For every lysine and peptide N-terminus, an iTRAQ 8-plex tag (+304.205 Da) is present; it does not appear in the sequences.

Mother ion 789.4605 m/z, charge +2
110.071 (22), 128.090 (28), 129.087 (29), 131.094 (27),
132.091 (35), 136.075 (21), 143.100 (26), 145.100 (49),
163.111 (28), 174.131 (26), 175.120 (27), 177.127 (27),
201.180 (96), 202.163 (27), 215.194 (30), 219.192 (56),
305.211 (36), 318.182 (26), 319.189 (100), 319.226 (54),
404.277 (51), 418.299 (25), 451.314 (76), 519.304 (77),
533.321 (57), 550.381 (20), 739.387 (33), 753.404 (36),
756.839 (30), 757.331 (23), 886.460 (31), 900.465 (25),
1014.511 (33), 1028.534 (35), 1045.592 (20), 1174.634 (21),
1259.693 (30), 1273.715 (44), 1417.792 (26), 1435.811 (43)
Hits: no confident match
Precursor neutral mass: 1576.906 Da

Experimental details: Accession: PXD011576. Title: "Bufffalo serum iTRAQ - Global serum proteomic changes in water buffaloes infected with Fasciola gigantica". The sample under study is from Bos taurus. Recorded for this sample: material: serum; extract: abundant protein depletion (ProteoMiner), tryptic peptides. Digest: trypsin. Data were collected with HCD fragmentation on LTQ Orbitrap.